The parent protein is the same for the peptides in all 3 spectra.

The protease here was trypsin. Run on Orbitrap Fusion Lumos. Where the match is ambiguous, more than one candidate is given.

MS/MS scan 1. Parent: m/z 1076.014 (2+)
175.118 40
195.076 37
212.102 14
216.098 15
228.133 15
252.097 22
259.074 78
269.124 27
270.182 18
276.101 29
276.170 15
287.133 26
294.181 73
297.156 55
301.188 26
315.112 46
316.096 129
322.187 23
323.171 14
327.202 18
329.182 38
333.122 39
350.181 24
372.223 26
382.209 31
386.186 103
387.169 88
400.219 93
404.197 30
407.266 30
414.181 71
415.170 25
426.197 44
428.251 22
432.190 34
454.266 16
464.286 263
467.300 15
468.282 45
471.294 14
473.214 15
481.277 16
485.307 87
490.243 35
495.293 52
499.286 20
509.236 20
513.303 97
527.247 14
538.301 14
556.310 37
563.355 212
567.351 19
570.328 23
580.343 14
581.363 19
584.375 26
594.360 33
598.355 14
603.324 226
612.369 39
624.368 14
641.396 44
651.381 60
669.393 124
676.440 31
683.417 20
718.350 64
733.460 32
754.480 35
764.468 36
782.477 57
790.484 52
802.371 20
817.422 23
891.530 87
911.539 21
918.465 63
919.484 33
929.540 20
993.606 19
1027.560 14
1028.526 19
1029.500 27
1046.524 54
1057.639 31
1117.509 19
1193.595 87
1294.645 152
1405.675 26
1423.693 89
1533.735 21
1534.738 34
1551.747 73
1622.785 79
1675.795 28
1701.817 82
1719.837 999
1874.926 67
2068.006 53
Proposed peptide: QM(+15.99)GVPAQETFQTVDLWER, 99%
Peak annotations:
y1 175.118
b2-CH4SO 212.102
b2-NH3 259.074
b3-CH4SO 269.124
b2 276.101
y2-NH3 287.133
int(PAQ) 297.156
b3-H2O 315.112
b3-NH3 316.096
int(QTV) 329.182
b3 333.122
a4 404.197
b4-H2O 414.181
b4-NH3 415.170
int(PAQE) 426.197
b4 432.190
y3-NH3 473.214
y3 490.243
int(PAQET) 527.247
y4 603.324
y5 718.350
y6 817.422
y7 918.465
y8-H2O 1028.526
y8-NH3 1029.500
y8 1046.524
y9 1193.595
y10 1294.645
y11-H2O 1405.675
y11 1423.693
y12-H2O 1533.735
y12-NH3 1534.738
y12 1551.747
y13 1622.785
y14-H2O 1701.817
y14 1719.837

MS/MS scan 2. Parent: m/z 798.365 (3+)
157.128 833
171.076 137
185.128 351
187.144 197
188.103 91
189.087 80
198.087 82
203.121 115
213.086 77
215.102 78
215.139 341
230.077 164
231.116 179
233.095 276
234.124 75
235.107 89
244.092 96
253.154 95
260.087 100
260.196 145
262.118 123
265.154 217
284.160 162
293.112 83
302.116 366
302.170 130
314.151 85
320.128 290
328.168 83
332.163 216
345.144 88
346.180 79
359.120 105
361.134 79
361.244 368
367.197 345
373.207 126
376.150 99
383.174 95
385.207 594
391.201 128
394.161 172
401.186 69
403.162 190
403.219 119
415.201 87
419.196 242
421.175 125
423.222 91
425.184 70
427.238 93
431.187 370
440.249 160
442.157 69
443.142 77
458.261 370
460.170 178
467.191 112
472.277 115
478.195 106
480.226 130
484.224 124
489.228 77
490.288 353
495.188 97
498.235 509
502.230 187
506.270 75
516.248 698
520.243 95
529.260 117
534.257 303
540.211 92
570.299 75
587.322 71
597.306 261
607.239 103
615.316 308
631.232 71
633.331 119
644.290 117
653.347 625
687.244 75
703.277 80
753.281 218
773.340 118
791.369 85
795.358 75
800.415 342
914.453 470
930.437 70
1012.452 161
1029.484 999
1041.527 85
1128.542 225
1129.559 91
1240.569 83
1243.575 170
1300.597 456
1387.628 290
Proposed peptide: AITNEDFNTSGDVDNFYETLK, 99%
Peak annotations:
b2 185.128
int(SGD) 260.087
y2 260.196
int(NED) 359.120
int(TSGD) 361.134
y3 361.244
int(YET-H2O) 376.150
int(YET) 394.161
y4-H2O 472.277
y4 490.288
b5 529.260
b6 644.290
y5 653.347
b7-H2O 773.340
y6 800.415
y7 914.453
y8-NH3 1012.452
y8 1029.484
y9 1128.542
y10 1243.575
y11 1300.597
y12 1387.628

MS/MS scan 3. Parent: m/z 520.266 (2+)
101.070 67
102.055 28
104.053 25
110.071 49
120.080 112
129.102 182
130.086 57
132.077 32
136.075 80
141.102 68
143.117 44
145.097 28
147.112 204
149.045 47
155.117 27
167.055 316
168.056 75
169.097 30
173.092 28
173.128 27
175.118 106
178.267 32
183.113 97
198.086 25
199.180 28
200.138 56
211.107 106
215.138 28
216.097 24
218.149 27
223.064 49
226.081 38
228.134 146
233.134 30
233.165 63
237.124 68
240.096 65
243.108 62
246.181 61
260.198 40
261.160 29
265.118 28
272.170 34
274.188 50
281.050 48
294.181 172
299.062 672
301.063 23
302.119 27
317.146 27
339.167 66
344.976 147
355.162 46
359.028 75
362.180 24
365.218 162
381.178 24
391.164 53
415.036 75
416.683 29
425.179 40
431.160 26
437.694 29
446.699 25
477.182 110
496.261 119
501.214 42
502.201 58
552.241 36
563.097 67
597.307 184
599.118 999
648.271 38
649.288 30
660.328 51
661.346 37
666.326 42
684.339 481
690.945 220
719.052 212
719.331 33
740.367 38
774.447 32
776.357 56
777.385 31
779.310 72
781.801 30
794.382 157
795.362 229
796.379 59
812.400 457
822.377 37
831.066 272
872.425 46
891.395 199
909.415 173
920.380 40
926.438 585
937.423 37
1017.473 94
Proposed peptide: INQSTMAFK, 99%
Peak annotations:
Q immonium 101.070
M immonium 104.053
F immonium 120.080
y1-H2O 129.102
y1-NH3 130.086
y1 147.112
a2 200.138
b2-NH3 211.107
b2 228.134
y2 294.181
int(QST) 317.146
b3-NH3 339.167
y3 365.218
int(STMA) 391.164
y4 496.261
y5 597.307
y6-H2O 666.326
y6 684.339
y7-H2O 794.382
y7-NH3 795.362
y7 812.400
y8-NH3 909.415
y8 926.438

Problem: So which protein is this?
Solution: Transgelin (g.10536, A0A1B6FMU2, Cuerna arida).

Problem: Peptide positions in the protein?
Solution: AITNEDFNTSGDVDNFYETLK (37-57), INQSTMAFK (77-85), QMGVPAQETFQTVDLWER (99-116).

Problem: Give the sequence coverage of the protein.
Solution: Of the 188 residues in the protein, the peptides cover 48, or 26%.